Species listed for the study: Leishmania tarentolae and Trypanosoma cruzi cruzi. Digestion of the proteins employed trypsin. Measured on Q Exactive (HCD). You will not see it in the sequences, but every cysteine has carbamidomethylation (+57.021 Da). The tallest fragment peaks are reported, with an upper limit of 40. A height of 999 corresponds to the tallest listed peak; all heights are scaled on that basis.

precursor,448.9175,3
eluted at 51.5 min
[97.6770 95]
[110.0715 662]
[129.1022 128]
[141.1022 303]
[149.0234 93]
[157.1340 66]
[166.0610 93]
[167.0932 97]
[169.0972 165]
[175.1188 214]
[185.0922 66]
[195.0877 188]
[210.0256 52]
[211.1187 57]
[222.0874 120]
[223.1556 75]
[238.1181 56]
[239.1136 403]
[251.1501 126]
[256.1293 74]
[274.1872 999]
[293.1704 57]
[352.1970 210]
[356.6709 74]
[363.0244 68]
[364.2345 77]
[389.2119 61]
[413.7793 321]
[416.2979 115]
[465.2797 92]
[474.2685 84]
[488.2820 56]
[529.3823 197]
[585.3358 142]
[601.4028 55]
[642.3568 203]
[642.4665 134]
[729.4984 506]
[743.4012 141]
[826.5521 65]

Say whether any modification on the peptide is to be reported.
None to report.

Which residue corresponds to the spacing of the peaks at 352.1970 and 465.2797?
The gap equals 113.0827 and corresponds to leucine or isoleucine (L/I), which has a residue mass of 113.0841.

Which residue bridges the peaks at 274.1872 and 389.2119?
The two peaks differ by 115.0247; this matches aspartate (D), residue mass 115.0269.

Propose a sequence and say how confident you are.
THIIHTGPVDVR (confidence 0.99)

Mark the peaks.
{"110.07": "immonium H", "175.12": "y1", "211.12": "a2", "223.16": "int. HI-28", "238.12": "int. TGP-18", "239.11": "b2", "251.15": "int. HI", "256.13": "int. TGP", "274.19": "y2", "293.17": "y5^2", "352.20": "b3", "364.23": "int. HII", "389.21": "y3", "465.28": "b4", "488.28": "y4", "585.34": "y5", "642.36": "y6", "743.40": "y7"}